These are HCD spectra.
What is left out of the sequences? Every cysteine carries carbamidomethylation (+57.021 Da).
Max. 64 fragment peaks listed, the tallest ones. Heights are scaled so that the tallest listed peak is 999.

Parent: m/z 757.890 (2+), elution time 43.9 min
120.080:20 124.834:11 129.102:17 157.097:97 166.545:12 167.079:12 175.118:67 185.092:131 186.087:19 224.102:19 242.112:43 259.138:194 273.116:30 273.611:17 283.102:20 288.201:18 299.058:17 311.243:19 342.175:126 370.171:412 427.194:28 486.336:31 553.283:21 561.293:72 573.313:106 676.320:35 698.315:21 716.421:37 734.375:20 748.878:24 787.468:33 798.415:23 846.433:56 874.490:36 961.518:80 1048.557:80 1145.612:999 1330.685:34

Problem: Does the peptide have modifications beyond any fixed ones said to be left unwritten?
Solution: No, there is none to report.

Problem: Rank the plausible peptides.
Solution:
  PSGQPSSSATEVVLR - near certain

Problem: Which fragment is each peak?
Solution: y(11) at 1145.612 | b(4) at 370.171 | b(2) at 185.092 | a(4) at 342.175 | y(11)^2 at 573.313 | a(2) at 157.097 | y(9) at 961.518 | y(10) at 1048.557 | y(1) at 175.118 | b(3) at 242.112 | y(6) at 716.421 | y(8) at 874.490 | y(13) at 1330.685 | y(7) at 787.468 | y(4) at 486.336 | int. SGQ at 273.116 | p-H2O^2 at 748.878 | b(3)-H2O at 224.102 | int. GQ at 186.087 | y(2) at 288.201 | b(2)-H2O at 167.079

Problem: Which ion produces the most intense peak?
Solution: Ion y(11) is the peak at m/z 1145.612: the last 11 residues (PSSSATEVVLR), charge 1+.

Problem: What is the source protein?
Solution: Bridging integrator 2 (BIN2, Q9UBW5), residues 376 to 390.